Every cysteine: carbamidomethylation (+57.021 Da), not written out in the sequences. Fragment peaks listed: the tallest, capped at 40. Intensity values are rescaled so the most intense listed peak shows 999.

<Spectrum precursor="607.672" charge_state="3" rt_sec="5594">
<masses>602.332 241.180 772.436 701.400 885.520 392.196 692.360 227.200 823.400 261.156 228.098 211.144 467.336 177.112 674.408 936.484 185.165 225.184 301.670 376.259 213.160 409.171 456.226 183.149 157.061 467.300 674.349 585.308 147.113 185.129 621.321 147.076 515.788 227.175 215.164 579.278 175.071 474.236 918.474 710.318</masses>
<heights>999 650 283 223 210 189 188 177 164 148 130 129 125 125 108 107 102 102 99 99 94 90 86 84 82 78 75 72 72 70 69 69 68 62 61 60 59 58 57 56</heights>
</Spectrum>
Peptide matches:
1. SSAYVIAMLLAVPLMNK | 99%
Mods: none
Formula: C83H141N19O22S2
Calculated mass: 1819.9940 Da
Matched intensity: 69%
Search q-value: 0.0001
Measured neutral mass: 1819.994 Da
Order taken from the database: A3-Y4, V5-I6, P13-L14
Peak labels:
mz,ion
147.11,y1
261.16,y2
392.20,y3
602.33,y5
301.67,y5(2+)
701.40,y6
772.44,y7
885.52,y8
175.07,b2
409.17,b4
621.32,b6
692.36,b7
823.40,b8
936.48,b9
585.31,y5-17
157.06,b2-18
228.10,b3-18
674.35,b7-18
918.47,b9-18
147.08,a2
183.15,PL-28 internal
185.13,IA internal
185.17,VI-28 internal
211.14,PL internal
213.16,VI internal
227.18,LL internal
456.23,PLMN internal

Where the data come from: The sample was taken from Drosophila melanogaster. Conditions of this sample: material: ovary; genotype: transgenic Zucchini-TurboID; treatment: bait: Zucchini-TurboID; extract: streptavidin-enriched biotinylated peptides. Proteolysis was carried out with trypsin. How were the spectra acquired? On Orbitrap Eclipse, using HCD.